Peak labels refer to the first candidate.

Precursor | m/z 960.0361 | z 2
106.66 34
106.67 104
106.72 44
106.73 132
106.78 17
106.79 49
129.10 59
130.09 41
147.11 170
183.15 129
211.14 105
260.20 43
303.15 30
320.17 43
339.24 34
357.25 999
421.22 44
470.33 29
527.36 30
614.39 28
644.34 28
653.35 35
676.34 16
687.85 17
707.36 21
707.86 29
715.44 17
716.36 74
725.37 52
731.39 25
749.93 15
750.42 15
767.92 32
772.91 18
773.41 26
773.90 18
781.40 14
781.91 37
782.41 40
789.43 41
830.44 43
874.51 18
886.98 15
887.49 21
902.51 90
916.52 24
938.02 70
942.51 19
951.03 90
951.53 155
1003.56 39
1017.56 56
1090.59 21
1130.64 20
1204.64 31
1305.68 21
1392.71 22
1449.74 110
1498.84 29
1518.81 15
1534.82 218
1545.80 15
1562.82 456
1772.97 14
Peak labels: 357.25 -> y3 | 1562.82 -> b15 | 1534.82 -> a15 | 147.11 -> y1 | 951.53 -> prec-NH3^2 | 183.15 -> int IP-CO | 1449.74 -> b14 | 211.14 -> int IP | 951.03 -> prec-H2O^2 | 902.51 -> b8 | 716.36 -> b14-H2O^2 | 129.10 -> y1-H2O | 1017.56 -> y10 | 725.37 -> b14^2 | 421.22 -> b3 | 260.20 -> y2 | 830.44 -> b16^2 | 320.17 -> b2 | 130.09 -> y1-NH3 | 789.43 -> b7 | 782.41 -> b15^2 13C | 1003.56 -> b9 | 781.91 -> b15^2 | 653.35 -> b12^2 | 339.24 -> y3-H2O | 1204.64 -> b11 | 527.36 -> y5 | 303.15 -> b2-NH3 | 470.33 -> y4 | 1498.84 -> y15 | 644.34 -> b12-H2O^2 | 614.39 -> y6 | 773.41 -> b15-NH3^2 | 916.52 -> y9 | 1392.71 -> b13 | 1090.59 -> b10 | 1305.68 -> b12 | 887.49 -> b17^2 13C | 1130.64 -> y11 | 874.51 -> a8 | 772.91 -> b15-H2O^2 | 715.44 -> y7 | 687.85 -> b13-H2O^2 | 676.34 -> b6 | 886.98 -> b17^2 | 749.93 -> y15^2 | 1545.80 -> b15-NH3 | 1772.97 -> b17
Proposed peptide: YRTPGTLITSNTSGIPIK
How sure: firm, 99%
Mods: none
Monoisotopic mass: 1918.0524 Da
Precursor error: +2.7 ppm
Backbone bonds with an ion: 14 of 17
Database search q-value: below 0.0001
Species: Cellulophaga lytica
Neutral mass: 1918.058 Da
Residues whose order the peaks leave open: Y1-R2, P4-T6

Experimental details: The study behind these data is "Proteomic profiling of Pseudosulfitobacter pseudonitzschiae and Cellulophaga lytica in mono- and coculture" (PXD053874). Organisms in this study: Cellulophaga lytica and Pseudosulfitobacter pseudonitzschiae. Recorded for this sample: material: cells from agar colonies; medium: RMAR agar (1.2% agar). Protease: trypsin. Mass spectrometer Orbitrap Exploris 480, fragmentation HCD.